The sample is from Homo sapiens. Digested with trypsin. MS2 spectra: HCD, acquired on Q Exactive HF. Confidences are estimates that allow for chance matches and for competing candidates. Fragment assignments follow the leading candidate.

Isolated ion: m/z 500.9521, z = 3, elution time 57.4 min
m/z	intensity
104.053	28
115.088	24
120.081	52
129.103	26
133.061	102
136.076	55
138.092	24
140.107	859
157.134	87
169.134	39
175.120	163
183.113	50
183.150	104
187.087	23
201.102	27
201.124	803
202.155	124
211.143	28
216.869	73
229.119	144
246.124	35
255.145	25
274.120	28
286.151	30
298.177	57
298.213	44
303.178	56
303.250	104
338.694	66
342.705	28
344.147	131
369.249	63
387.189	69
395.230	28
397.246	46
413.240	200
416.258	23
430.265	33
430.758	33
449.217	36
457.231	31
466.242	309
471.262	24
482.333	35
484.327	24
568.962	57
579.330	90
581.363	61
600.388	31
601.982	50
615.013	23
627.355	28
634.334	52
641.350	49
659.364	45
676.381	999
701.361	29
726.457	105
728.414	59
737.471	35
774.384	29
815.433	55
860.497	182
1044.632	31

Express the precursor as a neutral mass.
It comes to 1499.834 Da, via (m/z − 1.00728) × 3.

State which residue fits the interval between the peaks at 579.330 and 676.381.
Spacing 97.051 -> proline (P), residue mass 97.053.

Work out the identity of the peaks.
* 175.120 = y(1)
* 303.178 = y(2)
* 466.242 = y(3)
* 579.330 = y(4)
* 676.381 = y(5)
* 338.694 = y(5)^2
* 860.497 = y(6)
* 430.758 = y(6)^2
* 1044.632 = y(7)
* 229.119 = b(2)
* 344.147 = b(3)
* 457.231 = b(4)
* 641.350 = b(5)
* 413.240 = b(6)^2
* 286.151 = y(2)-NH3
* 449.217 = y(3)-NH3
* 201.124 = a(2)
* 183.150 = internal PI-CO
* 211.143 = internal PI
* 298.213 = internal LK[+56.0262]
* 369.249 = internal K[+56.0262]K[+56.0262]
* 482.333 = internal LK[+56.0262]K[+56.0262]
* 136.076 = Y immonium

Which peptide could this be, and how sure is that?
DLDLK[+56.0262]K[+56.0262]PIYQR (0.90)